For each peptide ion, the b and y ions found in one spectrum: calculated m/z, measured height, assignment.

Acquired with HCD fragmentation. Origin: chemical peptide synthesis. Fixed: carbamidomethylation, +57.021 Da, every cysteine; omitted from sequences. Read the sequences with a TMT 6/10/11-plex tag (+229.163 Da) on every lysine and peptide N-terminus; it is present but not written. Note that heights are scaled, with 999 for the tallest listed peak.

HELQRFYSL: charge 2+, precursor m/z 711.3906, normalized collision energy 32
110.071	190	immonium H
132.102	101	y1
219.134	329	y2
367.229	746	b1
369.211	152	b4++
447.261	999	b5++
496.272	696	b2
520.796	392	b6++
602.327	658	b7++
609.356	316	b3
645.843	734	b8++
737.414	329	b4
813.425	278	y6
926.509	809	y7
1055.552	771	y8

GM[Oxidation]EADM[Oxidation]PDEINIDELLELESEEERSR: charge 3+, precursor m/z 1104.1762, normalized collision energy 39
175.119	392	y1
209.630	118	y3++
262.151	372	y2
274.151	157	y4++
287.192	215	b1
338.672	118	y5++
418.252	294	y3
434.227	59	b2
446.710	372	y7++
511.231	39	y8++
547.295	255	y4
563.270	157	b3
567.773	353	y9++
632.294	137	y10++
634.307	196	b4
676.337	196	y5
688.836	137	y11++
745.378	372	y12++
749.334	627	b5
805.380	98	y6
809.900	999	y13++
867.413	98	y14++
892.412	313	y7
896.369	509	b6
923.955	98	y15++
980.977	118	y16++
1021.454	176	y8
1037.519	255	y17++
1102.040	490	y18++
1134.539	255	y9
1159.553	59	y19++
1208.080	313	y20++
1237.491	78	b9
1263.581	196	y10
1376.665	196	y11
1489.749	59	y12
1577.703	78	b12
1618.792	157	y13
1733.819	59	y14

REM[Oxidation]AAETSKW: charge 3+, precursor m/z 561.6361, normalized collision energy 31
193.639	40	b1++
205.097	200	y1
258.161	140	b2++
331.678	100	b3++
367.197	100	b4++
375.721	30	y4++
402.715	140	b5++
467.237	470	b6++
517.761	110	b7++
649.387	999	y3
662.349	60	b3
733.386	360	b4
739.906	100	b9++
750.435	999	y4
804.424	40	b5
879.477	370	y5
933.466	70	b6
950.514	190	y6
1021.552	110	y7
1168.587	40	y8

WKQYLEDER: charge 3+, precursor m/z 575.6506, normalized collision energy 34
175.119	170	y1
304.162	849	y2
387.257	40	b2++
416.250	30	b1
419.188	30	y3
451.287	80	b3++
532.818	110	b4++
548.231	20	y4
589.360	90	b5++
653.882	110	b6++
655.351	50	y8++
661.315	10	y5
711.395	999	b7++
775.916	90	b8++
824.378	20	y6
952.437	10	y7